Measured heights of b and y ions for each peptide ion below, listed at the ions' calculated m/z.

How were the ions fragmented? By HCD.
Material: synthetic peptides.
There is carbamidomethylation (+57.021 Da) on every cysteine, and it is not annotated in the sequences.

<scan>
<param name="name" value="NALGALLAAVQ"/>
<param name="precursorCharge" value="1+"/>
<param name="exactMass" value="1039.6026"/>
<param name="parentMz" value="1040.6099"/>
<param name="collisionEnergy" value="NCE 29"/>
<productMz>147.076 186.087 246.145 299.171 317.182 356.193 388.219 427.230 501.303 540.314 614.387 653.398 685.424 724.435 742.446 795.472 855.530 894.541</productMz>
<abundance>115 57 149 218 46 161 80 746 161 999 92 551 23 746 23 815 23 195</abundance>
<assignment>"y1" "b2" "y2" "b3" "y3" "b4" "y4" "b5" "y5" "b6" "y6" "b7" "y7" "b8" "y8" "b9" "y9" "b10"</assignment>
</scan>

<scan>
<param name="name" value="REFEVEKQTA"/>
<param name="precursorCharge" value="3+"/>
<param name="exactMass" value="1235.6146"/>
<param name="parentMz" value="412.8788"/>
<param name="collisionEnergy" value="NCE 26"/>
<productMz>191.103 281.635 286.151 319.161 338.187 433.219 447.256 523.767 562.262 574.291 576.299 661.330 675.367 790.373 918.468</productMz>
<abundance>60 40 190 70 40 629 150 90 999 110 260 170 100 140 90</abundance>
<assignment>"y2" "b4++" "b2" "y3" "y6++" "b3" "y4" "b8++" "b4" "b9++" "y5" "b5" "y6" "b6" "b7"</assignment>
</scan>

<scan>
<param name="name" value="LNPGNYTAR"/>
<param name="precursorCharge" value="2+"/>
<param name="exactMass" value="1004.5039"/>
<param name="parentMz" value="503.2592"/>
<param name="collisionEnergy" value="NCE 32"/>
<productMz>175.119 228.134 246.156 347.204 389.696 446.717 510.267 624.310 681.331 778.384 892.427</productMz>
<abundance>30 200 20 60 849 20 60 120 280 999 20</abundance>
<assignment>"y1" "b2" "y2" "y3" "y7++" "y8++" "y4" "y5" "y6" "y7" "y8"</assignment>
</scan>

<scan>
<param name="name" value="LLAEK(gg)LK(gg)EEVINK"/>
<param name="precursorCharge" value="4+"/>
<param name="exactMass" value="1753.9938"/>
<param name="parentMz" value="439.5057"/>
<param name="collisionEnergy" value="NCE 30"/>
<productMz>147.113 187.624 227.175 237.158 261.156 298.213 374.240 427.255 473.308 487.269 510.283 543.811 602.351 664.880 669.393 729.402 731.393 764.920 782.477 973.531 1086.615</productMz>
<abundance>300 50 639 60 999 70 769 40 420 250 60 120 300 190 110 70 450 130 40 70 40</abundance>
<assignment>"y1" "y3++" "b2" "y4++" "y2" "b3" "y3" "b4" "y4" "y7++" "y11+++" "y8++" "y5" "y9++" "b5" "y10++" "y6" "y11++" "b6" "y7" "y8"</assignment>
</scan>

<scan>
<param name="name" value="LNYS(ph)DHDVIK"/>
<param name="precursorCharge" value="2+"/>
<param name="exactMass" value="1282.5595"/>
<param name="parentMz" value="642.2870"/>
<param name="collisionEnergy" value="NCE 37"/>
<productMz>147.113 228.134 260.197 306.179 359.265 363.693 391.198 463.158 474.292 611.351 726.378 893.376 925.309 1024.377</productMz>
<abundance>999 659 410 40 260 20 20 30 300 529 200 60 60 30</abundance>
<assignment>"y1" "b2" "y2" "y5++" "y3" "y6++" "b3" "b7++" "y4" "y5" "y6" "y7" "b7" "b8"</assignment>
</scan>

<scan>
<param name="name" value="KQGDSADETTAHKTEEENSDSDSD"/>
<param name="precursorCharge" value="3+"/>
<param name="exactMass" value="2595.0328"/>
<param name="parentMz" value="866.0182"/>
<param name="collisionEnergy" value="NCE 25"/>
<productMz>134.045 221.077 336.104 423.136 429.209 538.163 621.273 625.195 685.321 702.305 735.845 739.238 746.787 800.366 831.348 864.887 883.353 929.409 947.875 986.430 1029.946 1084.423 1087.459 1104.480 1130.975 1170.447 1188.489 1234.476 1355.508</productMz>
<abundance>103 999 207 310 241 172 344 344 620 241 138 138 207 413 172 586 207 689 207 827 620 310 999 276 379 861 586 586 138</abundance>
<assignment>"y1" "y2" "y3" "y4" "b4" "y5" "b12++" "y6" "b13++" "b7" "b14++" "y7" "y13++" "b15++" "b8" "b16++" "y16++" "b17++" "y17++" "b18++" "b19++" "y20++" "b20++" "b11" "b21++" "y22++" "b22++" "y23++" "y12"</assignment>
</scan>